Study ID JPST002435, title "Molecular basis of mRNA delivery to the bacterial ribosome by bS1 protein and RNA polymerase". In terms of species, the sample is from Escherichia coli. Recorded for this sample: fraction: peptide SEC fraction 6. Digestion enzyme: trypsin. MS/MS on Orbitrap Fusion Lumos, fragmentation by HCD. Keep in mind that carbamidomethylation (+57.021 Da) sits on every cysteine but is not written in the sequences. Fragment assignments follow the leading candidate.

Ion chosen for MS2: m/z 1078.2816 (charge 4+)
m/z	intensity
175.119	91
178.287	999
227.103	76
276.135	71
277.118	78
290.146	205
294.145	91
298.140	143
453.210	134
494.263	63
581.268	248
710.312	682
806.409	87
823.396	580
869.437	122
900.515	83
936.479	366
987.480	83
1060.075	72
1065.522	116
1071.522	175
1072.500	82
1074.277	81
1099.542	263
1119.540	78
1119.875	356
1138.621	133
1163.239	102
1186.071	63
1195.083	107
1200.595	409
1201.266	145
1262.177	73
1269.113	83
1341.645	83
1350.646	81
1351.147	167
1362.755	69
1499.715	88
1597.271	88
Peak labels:
175.12  y1+ +R
290.15  y2+ +D
453.21  y3+ +Y
581.27  y4+ +Q
710.31  y5+ +E
823.40  y6+ +L
936.48  y7+ +L
1099.54  y8+ +Y
1200.60  y9+ +T
987.48  y16++
1071.52  y18++ +S[Dehydrated]V
1119.54  b20++
1269.11  b23++ +VAE
1350.65  b24++ +Y
1163.24  b31+++
1341.65  b24-H2O++
1597.27  b29-H2O++
227.10  int(PE)
298.14  int(PEA)
1351.15  b24++ 13C
Sequence: EGEIDIAKRIEDGINQVQCS[Dehydrated]VAEYPEAITYLLEQYDR, doubtful, 15% / EGEID[Dehydrated]IAKRIEDGINQVQCSVAEYPEAITYLLEQYDR, doubtful, 5% / EGEIDIAKRIED[Dehydrated]GINQVQCSVAEYPEAITYLLEQYDR, doubtful, 5%
Precursor neutral mass: 4309.097 Da